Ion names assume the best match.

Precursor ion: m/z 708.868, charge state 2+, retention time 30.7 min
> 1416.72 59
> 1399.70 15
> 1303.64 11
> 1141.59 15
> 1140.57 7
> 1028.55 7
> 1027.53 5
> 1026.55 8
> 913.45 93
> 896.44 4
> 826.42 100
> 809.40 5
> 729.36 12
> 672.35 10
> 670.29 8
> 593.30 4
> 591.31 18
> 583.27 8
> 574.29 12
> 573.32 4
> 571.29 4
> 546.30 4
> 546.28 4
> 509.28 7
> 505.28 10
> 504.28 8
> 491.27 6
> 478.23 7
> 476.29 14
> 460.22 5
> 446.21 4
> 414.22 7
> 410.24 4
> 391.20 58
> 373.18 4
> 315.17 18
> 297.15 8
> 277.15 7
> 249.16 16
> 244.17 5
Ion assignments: 244.17 = y2, 509.28 = y4, 672.35 = y5, 729.36 = y6, 826.42 = y7, 913.45 = y8, 1026.55 = y9, 1140.57 = y10, 1303.64 = y11, 277.15 = b2, 391.20 = b3, 504.28 = b4, 591.31 = b5, 491.27 = y4-18, 809.40 = y7-17, 896.44 = y8-17, 373.18 = b3-18, 574.29 = b5-17, 249.16 = a2, 476.29 = a4, 1416.72 = parent, 315.17 = internal NIS, 478.23 = internal YNIS
Peptide call: LYNISPGYQHPK [99%]
PTMs: none
Molecular formula: C66H97N17O18
Share of listed intensity explained: 81%
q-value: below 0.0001

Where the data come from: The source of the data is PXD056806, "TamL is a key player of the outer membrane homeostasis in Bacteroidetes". Source species: Flavobacterium johnsoniae. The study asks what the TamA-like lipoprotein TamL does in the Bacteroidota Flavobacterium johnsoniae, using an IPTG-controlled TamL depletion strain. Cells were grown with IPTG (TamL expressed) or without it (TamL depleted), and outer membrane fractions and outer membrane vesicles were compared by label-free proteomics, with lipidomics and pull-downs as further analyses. The protease used was trypsin. These spectra were measured on timsTOF Pro.